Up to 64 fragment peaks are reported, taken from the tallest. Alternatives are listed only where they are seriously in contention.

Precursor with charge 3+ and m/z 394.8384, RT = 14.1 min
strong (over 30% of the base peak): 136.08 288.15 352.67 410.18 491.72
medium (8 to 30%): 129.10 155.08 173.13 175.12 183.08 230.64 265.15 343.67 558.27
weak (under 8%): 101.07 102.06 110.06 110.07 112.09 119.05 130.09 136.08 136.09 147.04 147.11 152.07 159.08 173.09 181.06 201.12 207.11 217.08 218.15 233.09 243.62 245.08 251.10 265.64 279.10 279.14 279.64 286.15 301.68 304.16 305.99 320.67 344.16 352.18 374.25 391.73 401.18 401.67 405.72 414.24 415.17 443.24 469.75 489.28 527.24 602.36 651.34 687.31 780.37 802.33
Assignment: EAYDEDRER 0.99
Bonds covered: 8 of 8
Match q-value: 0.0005
Protein: Uncharacterized protein (CD630_15810, Q186D6)
Species: Clostridioides difficile
Neutral mass: 1181.493 Da
Order not shown by the fragments: none
Annotated peaks: 175.12 = y1 | 304.16 = y2 | 230.64 = y3++ | 288.15 = y4++ | 352.67 = y5++ | 410.18 = y6++ | 491.72 = y7++ | 527.24 = y8++ | 286.15 = y2-H2O | 443.24 = y3-NH3 | 558.27 = y4-NH3 | 279.14 = y4-H2O++ | 279.64 = y4-NH3++ | 687.31 = y5-NH3 | 343.67 = y5-H2O++ | 802.33 = y6-NH3 | 401.18 = y6-H2O++ | 401.67 = y6-NH3++ | 183.08 = b2-H2O | 102.06 = a1 | 173.09 = a2 | 217.08 = internal DE-CO | 245.08 = internal DE | 251.10 = internal YD-CO | 279.10 = internal YD | 112.09 = Imm-R-NH3 | 136.08 = Imm-Y

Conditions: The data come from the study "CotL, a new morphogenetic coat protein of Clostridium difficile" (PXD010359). Species of origin: Clostridioides difficile 630. The protein sample was treated with trypsin for digestion. Mass spectrometer Q Exactive HF, fragmentation HCD.